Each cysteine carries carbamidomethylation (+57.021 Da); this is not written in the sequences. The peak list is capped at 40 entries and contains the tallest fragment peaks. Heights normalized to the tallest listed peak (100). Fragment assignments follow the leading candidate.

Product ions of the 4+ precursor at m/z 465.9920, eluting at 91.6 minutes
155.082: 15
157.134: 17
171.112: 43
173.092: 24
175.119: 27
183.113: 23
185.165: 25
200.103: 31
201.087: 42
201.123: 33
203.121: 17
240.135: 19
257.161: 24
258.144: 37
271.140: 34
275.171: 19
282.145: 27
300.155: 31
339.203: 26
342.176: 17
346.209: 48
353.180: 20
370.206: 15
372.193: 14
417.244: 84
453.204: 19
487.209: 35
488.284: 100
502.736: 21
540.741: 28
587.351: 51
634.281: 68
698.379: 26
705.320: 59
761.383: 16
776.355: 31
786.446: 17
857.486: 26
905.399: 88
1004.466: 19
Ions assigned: 275.171 (y2 +QK), 346.209 (y3 +A), 417.244 (y4 +A), 488.284 (y5 +A), 587.351 (y6 +V), 786.446 (y8 +AQ), 857.486 (y9 +A), 257.161 (b2 +KQ), 372.193 (b3 +D), 487.209 (b4 +D), 634.281 (b5 +F), 705.320 (b6 +A), 776.355 (b7 +A), 905.399 (b8 +E), 453.204 (b8++), 1004.466 (b9 +V), 502.736 (b9++), 258.144 (y2-NH3), 698.379 (y7-NH3), 240.135 (b2-NH3), 171.112 (int. VA), 173.092 (int. AE-CO), 200.103 (int. AQ), 201.087 (int. AE), 271.140 (int. AAQ), 282.145 (int. AEV-H2O), 300.155 (int. AEV), 342.176 (int. AAAQ), 370.206 (int. VAAQ)
Possible peptides:
1. KQDDFAAEVAAQVAAAQK 99%
Mods: none
Elemental formula: C80H129N23O28
Mass error: +0.6 ppm
Matched intensity: 81%
Backbone bonds with an ion: 14 of 17
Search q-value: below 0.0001
Protein's organism: Cupriavidus metallidurans
Precursor neutral mass: 1859.939 Da

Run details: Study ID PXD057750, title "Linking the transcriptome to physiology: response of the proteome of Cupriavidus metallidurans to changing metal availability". The origin of the sample is Cupriavidus metallidurans CH34. Experimental condition: medium: Tris-buffered mineral salt medium with sodium gluconate. The proteins were cleaved with trypsin. The peptide ions were fragmented by HCD; the mass spectrometer was Orbitrap Exploris 480.